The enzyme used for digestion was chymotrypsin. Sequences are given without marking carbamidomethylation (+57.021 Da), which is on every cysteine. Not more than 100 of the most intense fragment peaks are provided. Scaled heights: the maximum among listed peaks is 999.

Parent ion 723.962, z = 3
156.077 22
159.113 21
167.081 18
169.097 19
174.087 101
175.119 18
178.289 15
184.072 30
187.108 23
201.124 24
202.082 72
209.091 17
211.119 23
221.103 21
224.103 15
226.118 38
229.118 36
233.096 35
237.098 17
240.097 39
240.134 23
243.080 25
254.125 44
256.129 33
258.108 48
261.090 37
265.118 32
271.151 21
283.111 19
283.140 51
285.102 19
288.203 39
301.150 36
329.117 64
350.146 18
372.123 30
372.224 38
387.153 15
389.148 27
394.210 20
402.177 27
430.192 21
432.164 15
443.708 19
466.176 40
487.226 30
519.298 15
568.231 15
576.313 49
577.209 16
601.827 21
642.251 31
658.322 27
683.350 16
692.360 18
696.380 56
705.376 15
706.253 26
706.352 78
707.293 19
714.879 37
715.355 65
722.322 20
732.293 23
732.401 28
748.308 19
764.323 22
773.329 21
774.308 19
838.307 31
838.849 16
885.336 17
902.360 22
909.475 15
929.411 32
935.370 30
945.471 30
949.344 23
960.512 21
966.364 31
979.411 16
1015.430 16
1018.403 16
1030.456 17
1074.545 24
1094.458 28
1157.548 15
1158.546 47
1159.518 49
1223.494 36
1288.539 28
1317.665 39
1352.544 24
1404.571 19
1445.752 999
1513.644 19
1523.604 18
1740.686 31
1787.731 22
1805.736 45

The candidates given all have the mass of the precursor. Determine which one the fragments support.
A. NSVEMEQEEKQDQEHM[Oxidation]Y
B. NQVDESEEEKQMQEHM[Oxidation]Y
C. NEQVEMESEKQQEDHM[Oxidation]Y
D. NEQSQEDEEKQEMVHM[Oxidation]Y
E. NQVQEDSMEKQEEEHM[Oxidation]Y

A, which is NSVEMEQEEKQDQEHM[Oxidation]Y. A count of matched b and y ions gives 12 for A, 2 for B, 6 for C, 2 for D and 2 for E.

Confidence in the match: confident, 99%
Peak identities:
- a2, 174.09
- b2-H2O, 184.07
- b2, 202.08
- y2-CH4SO, 265.12
- b3-H2O, 283.14
- b3, 301.15
- y2, 329.12
- y3-CH4SO, 402.18
- b4, 430.19
- y3, 466.18
- y4-H2O, 577.21
- y5-NH3, 706.25
- y11-NH3++, 732.29
- y6-CH4SO, 774.31
- y6, 838.31
- y7-CH4SO, 902.36
- y14++, 935.37
- y7-NH3, 949.34
- y7, 966.36
- y8-CH4SO, 1030.46
- y8, 1094.46
- y9, 1223.49
- y10-CH4SO, 1288.54
- y10, 1352.54
- y13, 1740.69
- y14-CH4SO, 1805.74